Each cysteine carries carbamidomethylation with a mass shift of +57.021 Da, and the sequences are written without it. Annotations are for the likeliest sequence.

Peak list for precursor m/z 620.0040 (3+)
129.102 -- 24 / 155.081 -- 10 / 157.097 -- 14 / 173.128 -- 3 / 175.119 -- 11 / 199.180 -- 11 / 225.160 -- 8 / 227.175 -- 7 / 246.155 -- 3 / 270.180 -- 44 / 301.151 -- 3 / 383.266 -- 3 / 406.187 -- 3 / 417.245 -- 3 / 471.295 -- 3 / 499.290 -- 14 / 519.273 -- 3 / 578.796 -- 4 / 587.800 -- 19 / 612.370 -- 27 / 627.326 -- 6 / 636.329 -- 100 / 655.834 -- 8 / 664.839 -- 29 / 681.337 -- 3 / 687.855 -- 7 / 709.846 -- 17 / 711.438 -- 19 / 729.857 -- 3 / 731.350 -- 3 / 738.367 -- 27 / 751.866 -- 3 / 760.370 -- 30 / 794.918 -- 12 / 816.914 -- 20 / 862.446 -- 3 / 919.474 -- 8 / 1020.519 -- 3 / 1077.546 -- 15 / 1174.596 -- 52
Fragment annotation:
  175.119 y1
  246.155 y2
  406.187 y3
  519.273 y4
  862.446 y6
  919.474 y7
  1020.519 y8
  1077.546 y9
  1174.596 y10
  587.800 y10^2
  636.329 y11^2
  664.839 y12^2
  738.367 y13^2
  794.918 y14^2
  157.097 b2
  270.180 b3
  383.266 b4
  578.796 y10-H2O^2
  627.326 y11-H2O^2
  655.834 y12-H2O^2
  729.857 y13-NH3^2
  129.102 a2
  155.081 internal GP
  199.180 internal LL-CO
  227.175 internal LL
Shortlist:
1) GVLLFGPPGTGK(gg)TLCAR [near certain, 99%]
Monoisotopic mass: 1856.9931 Da
Precursor error: -1.6 ppm
Matched intensity: 72%
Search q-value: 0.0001
Organism: Mus musculus
Measured neutral mass: 1856.990 Da
Order not shown by the fragments: G1-V2, K12-T13

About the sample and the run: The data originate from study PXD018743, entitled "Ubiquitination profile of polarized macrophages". Organism: Mus musculus. Sample conditions: material: macrophages; treatment: lipopolysaccharide; extract: K-ε-GG ubiquitin remnant peptide enrichment. Digestion of the proteins employed trypsin. Acquired on Q Exactive with HCD.